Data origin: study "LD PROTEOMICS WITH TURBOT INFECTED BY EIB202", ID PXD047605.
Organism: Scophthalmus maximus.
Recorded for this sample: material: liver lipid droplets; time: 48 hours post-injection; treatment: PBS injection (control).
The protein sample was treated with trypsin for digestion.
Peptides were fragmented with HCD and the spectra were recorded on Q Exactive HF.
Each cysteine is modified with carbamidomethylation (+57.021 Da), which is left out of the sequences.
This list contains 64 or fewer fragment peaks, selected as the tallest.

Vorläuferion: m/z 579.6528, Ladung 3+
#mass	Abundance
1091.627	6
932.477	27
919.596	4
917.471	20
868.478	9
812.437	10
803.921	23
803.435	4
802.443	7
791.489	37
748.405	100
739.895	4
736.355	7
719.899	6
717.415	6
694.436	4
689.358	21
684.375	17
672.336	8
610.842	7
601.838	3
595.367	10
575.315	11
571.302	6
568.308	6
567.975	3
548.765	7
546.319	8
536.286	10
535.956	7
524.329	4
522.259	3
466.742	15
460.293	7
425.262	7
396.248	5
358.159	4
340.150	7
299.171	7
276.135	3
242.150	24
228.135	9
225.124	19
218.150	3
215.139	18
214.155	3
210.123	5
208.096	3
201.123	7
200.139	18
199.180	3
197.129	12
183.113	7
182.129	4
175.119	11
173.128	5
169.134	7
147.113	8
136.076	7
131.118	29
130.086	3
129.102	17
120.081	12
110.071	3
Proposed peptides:
1. LQGAFEGDKPVAVIHR, 99%
PTMs: none
Theoretical neutral mass: 1735.9370 Da
Intensity explained: 53%
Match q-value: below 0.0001
Order not shown by the fragments: G7-D8, I14-H15
Fragment ions: y14++ 748.405; y7 791.489; b2 242.150; y15-NH3++ 803.921; b2-NH3 225.124; y12++ 684.375; imm. F 120.081; int(PV) 197.129; y1 175.119; y5 595.367; y15++ 812.437; y10++ 546.319; y3 425.262; int(PV-CO) 169.134; y8++ 460.293; y11++ 610.842; b3 299.171; y13++ 719.899; y10 1091.627; y7++ 396.248; y6 694.436; y14-NH3++ 739.895; y4 524.329; y15-H2O++ 803.435; int(GAF) 276.135; imm. H 110.071; b10++ 522.259; a2 214.155; y11-H2O++ 601.838